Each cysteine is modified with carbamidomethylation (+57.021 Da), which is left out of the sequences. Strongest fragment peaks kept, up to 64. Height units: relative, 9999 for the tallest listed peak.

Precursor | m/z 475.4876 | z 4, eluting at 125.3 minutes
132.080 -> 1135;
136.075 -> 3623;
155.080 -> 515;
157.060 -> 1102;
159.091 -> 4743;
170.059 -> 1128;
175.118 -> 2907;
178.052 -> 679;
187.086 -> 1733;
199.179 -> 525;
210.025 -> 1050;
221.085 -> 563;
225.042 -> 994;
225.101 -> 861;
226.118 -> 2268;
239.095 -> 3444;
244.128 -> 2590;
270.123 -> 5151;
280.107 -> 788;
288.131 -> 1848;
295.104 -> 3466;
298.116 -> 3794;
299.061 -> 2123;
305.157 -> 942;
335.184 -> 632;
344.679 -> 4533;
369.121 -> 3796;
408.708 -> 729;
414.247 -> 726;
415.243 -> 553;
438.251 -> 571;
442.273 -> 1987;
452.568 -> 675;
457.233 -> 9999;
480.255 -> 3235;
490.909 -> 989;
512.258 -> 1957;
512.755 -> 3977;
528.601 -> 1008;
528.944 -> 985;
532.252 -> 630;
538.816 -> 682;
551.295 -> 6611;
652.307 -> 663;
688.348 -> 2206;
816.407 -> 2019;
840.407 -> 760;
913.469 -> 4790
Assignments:
155.080: PG internal
159.091: imm(W)
175.118: y1
226.118: QP internal
244.128: DK internal
288.131: a2
298.116: b2-H2O
305.157: y9+++
344.679: y6++
408.708: y8++
452.568: y12+++
457.233: y9++
480.255: y4
490.909: y13+++
512.258: y10-H2O++
512.755: y10-NH3++
528.601: y14+++
551.295: y5
688.348: y6
816.407: y8
840.407: b6-H2O
913.469: y9
Call: EWLDKWQPGAHAGTFR
Estimated confidence: secure, 99%
Molecular formula: C88H123N25O23 | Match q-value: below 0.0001 | Protein match: L-2,4-diaminobutyrate:2-ketoglutarate 4-aminotransferase, PvdH (pvdH, Q9I168) | Organism: Pseudomonas aeruginosa | Order not shown by the fragments: E1-W2, K5-Q7, G9-A10, G13-F15

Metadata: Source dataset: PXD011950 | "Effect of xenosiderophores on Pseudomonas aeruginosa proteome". Sample: Pseudomonas aeruginosa PAO1. Experimental condition: strain: PAO1; material: cell lysate; medium: iron-starvation medium. Proteins were proteolysed with trypsin. Note that the instrument was Q Exactive.